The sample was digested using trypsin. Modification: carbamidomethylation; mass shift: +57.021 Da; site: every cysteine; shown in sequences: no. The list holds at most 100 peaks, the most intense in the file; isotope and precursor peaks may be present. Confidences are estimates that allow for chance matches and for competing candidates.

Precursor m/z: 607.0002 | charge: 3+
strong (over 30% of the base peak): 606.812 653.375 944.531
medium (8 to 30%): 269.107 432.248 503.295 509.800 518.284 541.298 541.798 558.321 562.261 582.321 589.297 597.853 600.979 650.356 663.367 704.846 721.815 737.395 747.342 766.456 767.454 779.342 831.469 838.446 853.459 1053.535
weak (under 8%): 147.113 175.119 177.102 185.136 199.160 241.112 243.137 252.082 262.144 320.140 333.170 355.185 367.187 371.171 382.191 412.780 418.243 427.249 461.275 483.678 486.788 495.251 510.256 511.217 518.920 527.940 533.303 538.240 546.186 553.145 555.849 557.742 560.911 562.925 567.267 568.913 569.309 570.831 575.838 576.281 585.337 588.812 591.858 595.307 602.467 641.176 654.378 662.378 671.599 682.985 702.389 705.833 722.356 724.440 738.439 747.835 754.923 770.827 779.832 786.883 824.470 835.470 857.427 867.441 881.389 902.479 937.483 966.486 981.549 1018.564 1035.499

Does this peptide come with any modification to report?
No.

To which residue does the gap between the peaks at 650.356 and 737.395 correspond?
Observed difference: 87.039. Matching residue: serine (S). Residue mass: 87.032.

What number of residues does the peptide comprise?
Peptide length = 18 residues.

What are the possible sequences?
SRLPGAALSQTSFAVASR 0.99

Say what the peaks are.
175.119 (y1), 418.243 (b9-H2O(2+)), 427.249 (b9(2+)), 503.295 (y5), 650.356 (y6), 653.375 (b7), 654.378 (b7 M+1), 737.395 (y7), 766.456 (b8), 767.454 (b8 M+1), 838.446 (y8), 981.549 (b10), 1053.535 (y10)
Probably co-isolated: MHLEALLEEK (2+), giving 147.113 (y1), 269.107 (b2), 382.191 (b3), 518.284 (y4), 937.483 (b8), 944.531 (y8)